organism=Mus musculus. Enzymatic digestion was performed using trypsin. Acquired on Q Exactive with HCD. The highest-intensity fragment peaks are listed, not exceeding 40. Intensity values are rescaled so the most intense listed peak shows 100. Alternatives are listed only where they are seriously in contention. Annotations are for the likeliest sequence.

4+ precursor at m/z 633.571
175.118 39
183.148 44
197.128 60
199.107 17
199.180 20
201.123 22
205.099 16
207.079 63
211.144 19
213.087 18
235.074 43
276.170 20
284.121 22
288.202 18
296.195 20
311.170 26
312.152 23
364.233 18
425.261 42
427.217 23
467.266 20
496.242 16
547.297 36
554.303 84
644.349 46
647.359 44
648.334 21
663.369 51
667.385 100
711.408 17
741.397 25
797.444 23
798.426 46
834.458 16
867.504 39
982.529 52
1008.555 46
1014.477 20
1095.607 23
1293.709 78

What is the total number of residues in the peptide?
Peptide length = 22 residues.

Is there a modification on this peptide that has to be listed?
Yes, the peptide is modified: oxidation on M1 and oxidation on M6.

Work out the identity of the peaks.
175.118 is y1 +R, 288.202 is y2 +L, 425.261 is y3 +H, 554.303 is y4 +E, 667.385 is y5 +I, 867.504 is y7 +SI, 982.529 is y8 +D, 1095.607 is y9 +I, 1293.709 is y11 +PT, 647.359 is y11^2, 711.408 is y12^2 +K, 235.074 is b2 +M[Oxidation]S, 207.079 is a2, 199.107 is int(PT), 201.123 is int(SI), 213.087 is int(PD), 276.170 is int(FK), 284.121 is int(PDA), 427.217 is int(PTID)

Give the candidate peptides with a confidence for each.
M[Oxidation]SPDAM[Oxidation]NALFKPTIDSIIEHLR
How sure: 99%

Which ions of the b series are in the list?
b2.

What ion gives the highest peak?
The annotation at m/z 667.385 is y5, which stands for the last 5 residues (IEHLR), charge 1+.

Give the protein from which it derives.
Heat shock 70 kDa protein 12A (Hspa12a, Q8K0U4), residues 443 to 464.